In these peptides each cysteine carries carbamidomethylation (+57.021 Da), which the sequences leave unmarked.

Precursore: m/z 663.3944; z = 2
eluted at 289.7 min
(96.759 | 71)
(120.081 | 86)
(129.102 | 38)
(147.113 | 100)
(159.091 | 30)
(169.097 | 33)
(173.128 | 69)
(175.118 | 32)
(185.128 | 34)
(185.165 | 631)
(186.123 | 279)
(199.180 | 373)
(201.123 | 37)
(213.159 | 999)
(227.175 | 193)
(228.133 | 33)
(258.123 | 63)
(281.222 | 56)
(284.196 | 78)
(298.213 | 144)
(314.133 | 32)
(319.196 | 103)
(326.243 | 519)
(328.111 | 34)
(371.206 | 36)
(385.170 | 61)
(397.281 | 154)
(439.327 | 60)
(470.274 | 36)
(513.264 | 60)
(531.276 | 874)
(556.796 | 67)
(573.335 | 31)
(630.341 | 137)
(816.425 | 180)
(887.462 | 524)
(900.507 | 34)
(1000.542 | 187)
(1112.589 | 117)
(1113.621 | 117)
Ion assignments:
y1-H2O 129.102
y1 147.113
W immonium 159.091
int. IA 185.128
a2 185.165
int. LI-CO 199.180
y2-NH3 201.123
b2 213.159
int. LI 227.175
int. AW 258.123
int. LIA 298.213
int. PDT 314.133
y3 319.196
b3 326.243
int. IAW 371.206
int. PDTA 385.170
int. VLIA 397.281
b4 439.327
int. IAWV 470.274
y5-H2O 513.264
y5 531.276
y6 630.341
y7 816.425
y8 887.462
y9 1000.542
y10 1113.621
Top candidate: LVLIAWVPDTAK 0.99
Mods: none
Formula: C64H104N14O16
Precursor error: -0.9 ppm
Share of listed intensity explained: 85%
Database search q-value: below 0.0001
Neutral mass: 1324.774 Da

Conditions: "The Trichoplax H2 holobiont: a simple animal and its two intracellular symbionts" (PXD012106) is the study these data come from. Taxon: Trichoplax sp. H2. The sample: material: whole animals. The proteins were cleaved with trypsin. Precursors were fragmented using HCD; instrument: Q Exactive.